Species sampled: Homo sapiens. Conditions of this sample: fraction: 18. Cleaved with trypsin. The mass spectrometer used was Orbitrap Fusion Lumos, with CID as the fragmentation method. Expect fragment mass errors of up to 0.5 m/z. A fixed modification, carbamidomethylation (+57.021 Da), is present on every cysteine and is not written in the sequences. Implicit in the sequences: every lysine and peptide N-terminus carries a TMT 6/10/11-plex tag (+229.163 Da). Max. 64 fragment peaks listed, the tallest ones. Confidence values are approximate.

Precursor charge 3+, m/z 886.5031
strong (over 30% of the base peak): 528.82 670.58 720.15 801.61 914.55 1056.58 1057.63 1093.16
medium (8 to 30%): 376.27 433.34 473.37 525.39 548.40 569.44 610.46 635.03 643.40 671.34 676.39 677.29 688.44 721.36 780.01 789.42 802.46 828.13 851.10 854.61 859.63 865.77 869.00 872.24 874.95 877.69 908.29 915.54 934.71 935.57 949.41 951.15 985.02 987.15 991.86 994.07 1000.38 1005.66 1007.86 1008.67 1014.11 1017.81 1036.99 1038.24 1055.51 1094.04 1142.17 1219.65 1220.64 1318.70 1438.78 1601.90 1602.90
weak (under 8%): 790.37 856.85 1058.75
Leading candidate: EPPFTLPSGLAVYPAVLQDGK
Confidence: 99%
Chemical formula: C119[13C]8H199N25[15N]2O34
Calculated monoisotopic mass: 2656.4882 Da
Precursor mass error: -0.3 ppm
Backbone bonds with an ion: 10 of 20
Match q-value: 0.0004
Protein match: Protein-associating with the carboxyl-terminal domain of ezrin (SCYL3, Q8IZE3)
Explained peaks:
376.27,y1
433.34,y2
525.39,a3
528.82,y8++
548.40,y3
610.46,y9++
635.03,b10++
670.58,b11++
676.39,y4
677.29,y4 13C
720.15,b12++
789.42,y5
790.37,y5 13C
801.61,b13++
914.55,b6
915.54,b6 13C
991.86,b17++
1055.51,b18++
1056.58,y8
1057.63,y8 13C
1219.65,y9
1220.64,y9 13C
1318.70,y10
1438.78,b12
1601.90,b13
1602.90,b13 13C